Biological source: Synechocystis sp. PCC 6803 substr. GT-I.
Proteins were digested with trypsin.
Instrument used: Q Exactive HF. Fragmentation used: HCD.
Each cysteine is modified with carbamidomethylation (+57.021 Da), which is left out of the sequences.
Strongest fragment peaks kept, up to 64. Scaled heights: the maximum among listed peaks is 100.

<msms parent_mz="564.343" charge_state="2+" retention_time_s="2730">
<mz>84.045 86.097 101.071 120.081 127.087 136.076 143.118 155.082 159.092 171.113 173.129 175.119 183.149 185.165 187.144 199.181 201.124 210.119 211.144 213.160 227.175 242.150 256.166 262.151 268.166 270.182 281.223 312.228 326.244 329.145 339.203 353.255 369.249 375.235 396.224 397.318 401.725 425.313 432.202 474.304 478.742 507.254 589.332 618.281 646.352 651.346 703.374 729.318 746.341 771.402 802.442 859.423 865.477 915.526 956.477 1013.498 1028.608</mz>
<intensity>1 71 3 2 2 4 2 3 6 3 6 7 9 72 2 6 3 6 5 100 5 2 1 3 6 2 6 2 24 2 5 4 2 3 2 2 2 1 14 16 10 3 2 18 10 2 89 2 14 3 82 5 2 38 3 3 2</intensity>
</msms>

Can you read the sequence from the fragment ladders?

Since the precursor at m/z 564.343 has charge 2+, its neutral mass is 1126.671 Da.

y series, C-terminal residue first, counted from water plus a proton (19.018):
y1 175.119: +156.101 = R
y2 262.151: +87.032 = S
y3 375.235: +113.084 = L/I
y4 474.304: +99.069 = V
y5 589.332: +115.028 = D
y6 646.352: +57.020 = G
y7 703.374: +57.022 = G
y8 802.442: +99.068 = V
y9 915.526: +113.084 = L/I
y10 1028.608: +113.082 = L/I
Last y -> MH+ (whole peptide): 99.07 = V

b fragments, read from the N-terminus, starting with one proton (1.007):
b2 213.160: +212.153 = a gap, perhaps L/I + V
b3 326.244: +113.084 = L/I
b4 425.313: +99.069 = V

We match the spectrum to VLIVGGDVLSR, calculated mass 1126.671 Da. Note that the steps do not separate L from I.

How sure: almost certain, 99%
Peak labels: 86.097 (imm(L/I)); 173.129 (internal LS-CO); 175.119 (y1); 185.165 (a2); 199.181 (internal LI-CO); 201.124 (internal LS); 213.160 (b2); 227.175 (internal LI); 262.151 (y2); 270.182 (internal IVG); 326.244 (b3); 329.145 (internal VGGD); 375.235 (y3); 397.318 (a4); 401.725 (y8^2+); 425.313 (b4); 474.304 (y4); 589.332 (y5); 646.352 (y6); 703.374 (y7); 802.442 (y8); 915.526 (y9); 1028.608 (y10)